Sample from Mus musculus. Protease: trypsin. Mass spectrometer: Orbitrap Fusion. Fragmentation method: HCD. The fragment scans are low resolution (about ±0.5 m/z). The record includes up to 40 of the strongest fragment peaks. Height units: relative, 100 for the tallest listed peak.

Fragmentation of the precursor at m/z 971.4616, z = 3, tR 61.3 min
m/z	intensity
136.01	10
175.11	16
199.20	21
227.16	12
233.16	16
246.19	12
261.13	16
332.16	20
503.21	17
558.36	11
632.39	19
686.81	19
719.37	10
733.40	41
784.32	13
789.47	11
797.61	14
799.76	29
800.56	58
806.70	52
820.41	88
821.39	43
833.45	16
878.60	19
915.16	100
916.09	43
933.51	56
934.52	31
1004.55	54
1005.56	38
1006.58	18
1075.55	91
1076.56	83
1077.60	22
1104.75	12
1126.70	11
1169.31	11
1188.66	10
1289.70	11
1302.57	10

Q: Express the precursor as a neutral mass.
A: 2911.363 Da, where the mass equals 3 times (m/z − 1.00728).

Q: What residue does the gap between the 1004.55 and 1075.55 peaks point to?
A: Taking the difference yields 71.00, in agreement with alanine (A), residue mass 71.04.

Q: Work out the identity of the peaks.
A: {"175.11": "y1 +R", "246.19": "y2 +A", "503.21": "y4 +QE", "632.39": "y5 +E", "733.40": "y6 +T", "820.41": "y7 +S", "933.51": "y8 +L", "1004.55": "y9 +A", "1075.55": "y10 +A", "1188.66": "y11 +I", "1302.57": "y12 +N", "227.16": "b2 +IL", "558.36": "b5 +PYA", "833.45": "b8 +STS", "1289.70": "b13-H2O", "199.20": "a2", "136.01": "imm. Y", "821.39": "y7 13C", "934.52": "y8 13C", "1005.56": "y9 13C"}

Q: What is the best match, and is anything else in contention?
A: ILPYASTSSEGSNSTDNIAALSTEQEAR
Confidence: 99%

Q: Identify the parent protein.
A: NHS-like protein 2 (Nhsl2, B1AXH1), residues 522 to 549.

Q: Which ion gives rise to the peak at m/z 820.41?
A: At m/z 820.41: y7, corresponding to the last 7 residues (STEQEAR), charge 1+.

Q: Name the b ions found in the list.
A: b2, b5 and b8.

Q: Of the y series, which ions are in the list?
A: y1, y2, y4, y5, y6, y7, y8, y9, y10, y11 and y12.